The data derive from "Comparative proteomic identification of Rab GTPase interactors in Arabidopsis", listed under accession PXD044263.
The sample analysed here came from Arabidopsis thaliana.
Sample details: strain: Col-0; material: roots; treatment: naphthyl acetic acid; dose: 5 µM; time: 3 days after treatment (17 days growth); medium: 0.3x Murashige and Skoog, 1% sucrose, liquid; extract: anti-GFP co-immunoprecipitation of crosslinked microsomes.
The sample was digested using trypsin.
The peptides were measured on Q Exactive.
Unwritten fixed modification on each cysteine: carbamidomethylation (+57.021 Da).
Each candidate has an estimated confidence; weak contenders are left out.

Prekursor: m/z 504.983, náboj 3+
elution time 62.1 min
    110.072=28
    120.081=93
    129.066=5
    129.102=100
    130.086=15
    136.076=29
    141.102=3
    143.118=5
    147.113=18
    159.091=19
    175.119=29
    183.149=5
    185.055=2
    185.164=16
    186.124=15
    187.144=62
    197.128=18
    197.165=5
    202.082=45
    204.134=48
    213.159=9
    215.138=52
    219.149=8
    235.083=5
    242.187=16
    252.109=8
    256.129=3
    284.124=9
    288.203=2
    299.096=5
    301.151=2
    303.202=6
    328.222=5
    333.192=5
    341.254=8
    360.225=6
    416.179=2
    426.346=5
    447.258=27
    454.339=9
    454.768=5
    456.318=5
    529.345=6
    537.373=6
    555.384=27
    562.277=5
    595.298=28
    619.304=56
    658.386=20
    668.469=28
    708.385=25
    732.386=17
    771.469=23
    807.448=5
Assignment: TLLKVIILGDSGVGK
Estimated probability: 99%
PTMs: none | Formula: C69H125N17O20 | Calculated mass: 1511.9287 Da | Share of listed intensity explained: 53% | Measured neutral mass: 1511.927 Da | Residues the ladder does not order: T1-L2
Ion assignments: 129.102 = y1-18, 130.086 = y1-17, 147.113 = y1, 186.124 = y2-18, 187.144 = a2, 197.128 = b2-18, 204.134 = y2, 215.138 = b2, 301.151 = y7-18(2+), 303.202 = y3, 328.222 = b3, 341.254 = internal-LKV, 360.225 = y4, 447.258 = y5, 454.339 = internal-LLKV, 456.318 = b4, 537.373 = b5-18, 555.384 = b5, 562.277 = y6, 619.304 = y7, 668.469 = b6, 732.386 = y8